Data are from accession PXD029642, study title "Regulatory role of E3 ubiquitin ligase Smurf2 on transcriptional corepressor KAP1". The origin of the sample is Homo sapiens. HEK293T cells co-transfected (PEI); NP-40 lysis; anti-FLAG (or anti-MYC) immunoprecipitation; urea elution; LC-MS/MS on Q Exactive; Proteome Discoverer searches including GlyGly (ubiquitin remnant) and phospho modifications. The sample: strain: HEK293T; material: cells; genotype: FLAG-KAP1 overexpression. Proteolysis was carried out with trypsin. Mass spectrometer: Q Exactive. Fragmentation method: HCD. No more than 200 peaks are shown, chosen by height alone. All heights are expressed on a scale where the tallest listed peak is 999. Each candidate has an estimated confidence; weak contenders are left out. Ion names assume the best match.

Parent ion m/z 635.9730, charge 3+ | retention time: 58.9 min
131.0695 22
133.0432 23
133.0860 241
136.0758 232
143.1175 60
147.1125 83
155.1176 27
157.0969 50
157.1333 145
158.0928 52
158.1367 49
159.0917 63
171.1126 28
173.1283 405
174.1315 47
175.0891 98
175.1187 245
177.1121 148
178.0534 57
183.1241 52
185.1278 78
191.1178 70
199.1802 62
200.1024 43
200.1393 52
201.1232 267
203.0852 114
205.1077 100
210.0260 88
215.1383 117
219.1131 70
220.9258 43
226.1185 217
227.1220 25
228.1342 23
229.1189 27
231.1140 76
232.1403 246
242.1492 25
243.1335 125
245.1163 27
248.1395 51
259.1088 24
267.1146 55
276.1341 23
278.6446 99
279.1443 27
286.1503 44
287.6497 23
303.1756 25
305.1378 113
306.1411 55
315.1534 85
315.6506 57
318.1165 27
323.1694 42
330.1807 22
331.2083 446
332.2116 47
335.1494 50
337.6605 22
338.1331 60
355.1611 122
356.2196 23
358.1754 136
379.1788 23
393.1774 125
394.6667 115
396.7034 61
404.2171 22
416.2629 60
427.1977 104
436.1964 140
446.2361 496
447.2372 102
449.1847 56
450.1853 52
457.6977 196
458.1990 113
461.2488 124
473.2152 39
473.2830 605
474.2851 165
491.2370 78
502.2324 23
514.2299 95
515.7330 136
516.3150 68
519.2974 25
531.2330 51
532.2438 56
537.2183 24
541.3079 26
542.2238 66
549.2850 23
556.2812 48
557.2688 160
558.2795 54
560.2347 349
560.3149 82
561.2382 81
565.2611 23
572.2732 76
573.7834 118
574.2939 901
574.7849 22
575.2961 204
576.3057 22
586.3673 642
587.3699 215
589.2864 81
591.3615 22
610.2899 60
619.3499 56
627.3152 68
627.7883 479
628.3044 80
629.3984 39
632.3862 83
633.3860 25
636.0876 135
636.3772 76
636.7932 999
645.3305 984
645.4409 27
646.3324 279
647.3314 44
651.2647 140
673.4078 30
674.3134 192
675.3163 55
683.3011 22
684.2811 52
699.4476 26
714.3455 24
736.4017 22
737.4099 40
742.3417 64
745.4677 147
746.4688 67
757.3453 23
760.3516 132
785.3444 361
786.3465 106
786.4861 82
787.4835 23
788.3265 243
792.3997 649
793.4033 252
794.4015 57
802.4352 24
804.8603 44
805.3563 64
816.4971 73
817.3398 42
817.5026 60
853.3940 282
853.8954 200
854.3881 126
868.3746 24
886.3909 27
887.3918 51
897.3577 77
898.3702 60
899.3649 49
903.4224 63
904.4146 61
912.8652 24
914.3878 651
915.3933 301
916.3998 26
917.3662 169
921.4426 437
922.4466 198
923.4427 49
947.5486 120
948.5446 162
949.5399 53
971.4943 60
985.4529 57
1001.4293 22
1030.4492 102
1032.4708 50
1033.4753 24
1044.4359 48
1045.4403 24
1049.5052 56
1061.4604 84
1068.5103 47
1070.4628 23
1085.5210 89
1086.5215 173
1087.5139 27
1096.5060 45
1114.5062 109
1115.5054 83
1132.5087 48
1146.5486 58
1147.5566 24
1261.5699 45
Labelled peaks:
175.12 y1 +R
232.14 y2 +G
331.21 y3 +V
446.24 y4 +D
574.29 y5 +Q
287.65 y5(2+)
323.17 y6(2+) +A
792.40 y7 +F
396.70 y7(2+)
921.44 y8 +E
1049.51 y9 +Q
1146.55 y10 +P
573.78 y10(2+)
804.86 y14(2+)
853.39 y15(2+) +P
201.12 b2 +LS
645.33 b6
760.35 b7 +S(fo)
985.45 b9 +PQ
1114.51 b10 +E
1261.57 b11 +F
158.09 y1-NH3
556.28 y5-H2O
557.27 y5-NH3
278.64 y5-H2O(2+)
628.30 y6-NH3
904.41 y8-NH3
1032.47 y9-NH3
565.26 y10-NH3(2+)
627.32 b6-H2O
742.34 b7-H2O
173.13 a2
157.10 int(VG)
191.12 int(FA-CO)
200.10 int(AQ)
219.11 int(FA)
226.12 int(PQ)
355.16 int(PQE)
358.18 int(PPY)
502.23 int(PQEF)
560.23 int(PPYSS(fo))
136.08 Imm-Y
174.13 a2 13C
227.12 int(PQ) 13C
279.14 y5-H2O(2+) 13C
332.21 y3 13C
447.24 y4 13C
561.24 int(PPYSS(fo)) 13C
575.30 y5 13C
646.33 b6 13C
647.33 b6 13C2
793.40 y7 13C
794.40 y7 13C2
805.36 y14(2+) 13C
853.90 y15(2+) 13C
922.45 y8 13C
923.44 y8 13C2
1033.48 y9-NH3 13C
1115.51 b10 13C
1147.56 y10 13C
Possible sequences:
* LSPPYSS(fo)PQEFAQDVGR (prob. 45%)
* LSPPYS(fo)SPQEFAQDVGR (prob. 45%)
These differ only in where the modification sits.
Protein match: Transcription intermediary factor 1-beta (TRIM28, Q13263)
Protein positions: 751-767
Species: Homo sapiens
Precursor neutral mass: 1904.897 Da